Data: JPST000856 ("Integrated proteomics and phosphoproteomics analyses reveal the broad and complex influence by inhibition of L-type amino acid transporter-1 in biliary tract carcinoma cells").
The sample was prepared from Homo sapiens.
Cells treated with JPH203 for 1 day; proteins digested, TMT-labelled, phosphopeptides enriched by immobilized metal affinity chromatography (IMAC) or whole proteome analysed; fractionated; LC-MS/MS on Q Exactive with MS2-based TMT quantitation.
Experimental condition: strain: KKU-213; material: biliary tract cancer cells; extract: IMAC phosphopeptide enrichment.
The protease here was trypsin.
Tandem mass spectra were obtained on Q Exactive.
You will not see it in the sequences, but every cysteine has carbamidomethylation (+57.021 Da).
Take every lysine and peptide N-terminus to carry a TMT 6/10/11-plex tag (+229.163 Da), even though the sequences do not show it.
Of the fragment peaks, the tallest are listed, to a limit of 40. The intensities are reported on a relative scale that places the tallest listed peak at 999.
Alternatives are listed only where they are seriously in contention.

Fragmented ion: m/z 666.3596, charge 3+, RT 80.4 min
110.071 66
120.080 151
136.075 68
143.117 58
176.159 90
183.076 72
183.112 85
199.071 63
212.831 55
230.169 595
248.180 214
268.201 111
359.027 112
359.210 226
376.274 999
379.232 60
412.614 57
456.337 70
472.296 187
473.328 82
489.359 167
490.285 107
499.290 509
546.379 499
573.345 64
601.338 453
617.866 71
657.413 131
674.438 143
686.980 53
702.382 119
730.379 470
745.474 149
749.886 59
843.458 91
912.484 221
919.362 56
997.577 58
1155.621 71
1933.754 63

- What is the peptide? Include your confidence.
  ELEELS[+79.9663]LEAQGIK
Certainty: 99%
Runners-up: none

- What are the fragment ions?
  230.169 intact tag | 359.210 b(1) | 376.274 y(1) | 472.296 b(2) | 489.359 y(2) | 546.379 y(3) | 573.345 a(3) | 601.338 b(3) | 657.413 y(4)-NH3 | 674.438 y(4) | 702.382 a(4) | 730.379 b(4) | 745.474 y(5) | 843.458 b(5) | 912.484 b(6)-H3PO4

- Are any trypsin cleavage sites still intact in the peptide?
  No site was missed.